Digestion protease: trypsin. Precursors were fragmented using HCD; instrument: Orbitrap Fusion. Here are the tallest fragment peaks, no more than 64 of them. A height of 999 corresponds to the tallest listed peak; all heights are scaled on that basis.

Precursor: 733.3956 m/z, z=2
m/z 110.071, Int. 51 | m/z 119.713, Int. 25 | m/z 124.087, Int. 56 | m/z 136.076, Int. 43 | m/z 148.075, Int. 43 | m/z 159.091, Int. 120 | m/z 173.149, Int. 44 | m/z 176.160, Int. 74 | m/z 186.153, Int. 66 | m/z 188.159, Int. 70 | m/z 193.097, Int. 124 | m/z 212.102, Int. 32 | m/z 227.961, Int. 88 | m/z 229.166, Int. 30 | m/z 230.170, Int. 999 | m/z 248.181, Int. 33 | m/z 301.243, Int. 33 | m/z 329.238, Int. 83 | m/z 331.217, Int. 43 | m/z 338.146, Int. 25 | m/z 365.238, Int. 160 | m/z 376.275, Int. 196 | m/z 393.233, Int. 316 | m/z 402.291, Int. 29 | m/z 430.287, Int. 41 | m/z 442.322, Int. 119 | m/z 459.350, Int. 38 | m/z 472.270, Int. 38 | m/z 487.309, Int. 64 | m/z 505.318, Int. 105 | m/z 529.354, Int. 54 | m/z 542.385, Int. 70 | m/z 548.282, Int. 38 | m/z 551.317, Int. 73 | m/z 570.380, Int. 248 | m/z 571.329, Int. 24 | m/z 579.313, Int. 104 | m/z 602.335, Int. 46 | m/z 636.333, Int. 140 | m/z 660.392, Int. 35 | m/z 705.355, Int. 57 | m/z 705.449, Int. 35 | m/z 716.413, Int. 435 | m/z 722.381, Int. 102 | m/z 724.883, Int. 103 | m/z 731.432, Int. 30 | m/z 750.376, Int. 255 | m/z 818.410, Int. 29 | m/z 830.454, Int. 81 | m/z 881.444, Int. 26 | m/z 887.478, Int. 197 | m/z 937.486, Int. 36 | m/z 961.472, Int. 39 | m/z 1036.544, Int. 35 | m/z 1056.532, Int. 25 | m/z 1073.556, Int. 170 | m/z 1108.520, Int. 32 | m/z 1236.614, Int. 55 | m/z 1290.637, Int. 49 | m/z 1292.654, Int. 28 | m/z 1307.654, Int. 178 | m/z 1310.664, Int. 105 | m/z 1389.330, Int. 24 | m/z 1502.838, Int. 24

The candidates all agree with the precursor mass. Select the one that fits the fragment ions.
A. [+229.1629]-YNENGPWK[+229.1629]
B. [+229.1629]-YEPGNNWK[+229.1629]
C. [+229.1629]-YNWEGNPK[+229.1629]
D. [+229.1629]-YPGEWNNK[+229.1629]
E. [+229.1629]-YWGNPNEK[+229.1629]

Which one? E, [+229.1629]-YWGNPNEK[+229.1629]. Counting the matched b and y ions gives 4 for A, 3 for B, 3 for C, 3 for D and 11 for E.

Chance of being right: 99%
Fragment ions: cleaved tag (230.170), y4 (716.413), b1 (393.233), b4 (750.376), y6 (887.478), y1 (376.275), y7 (1073.556), a1 (365.238), b3 (636.333), W immonium (159.091), y2 (505.318), b2 (579.313), parent-NH3++ (724.883), a4 (722.381), y5 (830.454), a2 (551.317), y2-H2O (487.309), y3-NH3 (602.335), Y immonium (136.076), b6 (961.472), int(NP) (212.102), y7-NH3 (1056.532)